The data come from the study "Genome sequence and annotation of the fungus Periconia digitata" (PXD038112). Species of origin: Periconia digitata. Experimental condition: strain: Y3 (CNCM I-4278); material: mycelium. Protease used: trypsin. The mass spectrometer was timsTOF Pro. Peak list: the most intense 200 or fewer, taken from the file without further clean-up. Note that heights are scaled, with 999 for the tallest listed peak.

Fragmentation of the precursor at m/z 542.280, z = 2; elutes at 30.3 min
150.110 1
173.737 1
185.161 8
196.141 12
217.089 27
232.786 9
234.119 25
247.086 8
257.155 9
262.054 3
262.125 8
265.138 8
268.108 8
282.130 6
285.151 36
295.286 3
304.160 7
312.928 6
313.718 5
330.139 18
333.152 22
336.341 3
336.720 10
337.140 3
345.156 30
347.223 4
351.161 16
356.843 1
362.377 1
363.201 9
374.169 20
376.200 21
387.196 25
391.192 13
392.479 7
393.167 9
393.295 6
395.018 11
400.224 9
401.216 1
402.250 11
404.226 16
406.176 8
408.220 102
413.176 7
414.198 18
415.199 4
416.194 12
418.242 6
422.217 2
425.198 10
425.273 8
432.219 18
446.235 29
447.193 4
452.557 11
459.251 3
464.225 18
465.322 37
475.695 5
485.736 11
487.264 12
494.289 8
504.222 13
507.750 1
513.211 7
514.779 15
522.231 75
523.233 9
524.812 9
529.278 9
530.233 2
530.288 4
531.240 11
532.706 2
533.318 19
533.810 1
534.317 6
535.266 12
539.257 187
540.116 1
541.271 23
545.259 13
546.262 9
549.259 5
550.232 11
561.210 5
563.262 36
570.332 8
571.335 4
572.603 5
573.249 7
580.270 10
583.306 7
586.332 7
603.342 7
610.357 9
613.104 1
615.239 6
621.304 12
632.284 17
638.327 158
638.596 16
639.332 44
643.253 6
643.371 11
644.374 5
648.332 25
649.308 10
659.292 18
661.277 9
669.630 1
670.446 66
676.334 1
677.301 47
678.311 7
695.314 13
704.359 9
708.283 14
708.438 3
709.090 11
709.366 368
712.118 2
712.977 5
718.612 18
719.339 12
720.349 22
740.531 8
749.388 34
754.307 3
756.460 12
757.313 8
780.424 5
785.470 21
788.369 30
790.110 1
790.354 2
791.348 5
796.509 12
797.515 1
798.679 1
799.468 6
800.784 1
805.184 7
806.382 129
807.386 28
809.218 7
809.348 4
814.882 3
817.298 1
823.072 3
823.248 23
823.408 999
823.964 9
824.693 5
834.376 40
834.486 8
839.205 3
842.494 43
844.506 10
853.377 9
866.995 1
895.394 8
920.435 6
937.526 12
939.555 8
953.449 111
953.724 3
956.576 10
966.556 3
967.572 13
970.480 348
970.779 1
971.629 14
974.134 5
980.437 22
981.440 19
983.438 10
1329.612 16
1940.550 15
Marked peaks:
m/z 408.220: y(3)
m/z 539.257: y(4)
m/z 638.327: y(5)
m/z 709.366: y(6)
m/z 823.408: y(7)
m/z 970.480: y(8)
m/z 485.736: y(8) 2+
m/z 446.235: b(4)
m/z 676.334: b(6)
m/z 391.192: y(3)-NH3
m/z 522.231: y(4)-NH3
m/z 621.304: y(5)-NH3
m/z 806.382: y(7)-NH3
m/z 953.449: y(8)-NH3
m/z 920.435: b(8)-NH3
m/z 418.242: a(4)
m/z 285.151: int NAV
m/z 333.152: int FNA
m/z 345.156: int VMN
m/z 416.194: int NAVM
m/z 432.219: int FNAV
m/z 523.233: y(4)-NH3 iso1
m/z 639.332: y(5) iso1
m/z 807.386: y(7)-NH3 iso1
Best match: IFNAVMNFK (confidence 99%)
Molecular formula: C51H78N12O12S
Intensity explained: 63%
Backbone bonds with an ion: 6 of 8
Precursor neutral mass: 1082.545 Da
Residues the ladder does not order: N7-K9
Probable second peptide in the scan: QLGDPIISIK (2+), giving y(3) 347.223, y(6) 670.446, y(7) 785.470, y(8) 842.494, b(9) 937.526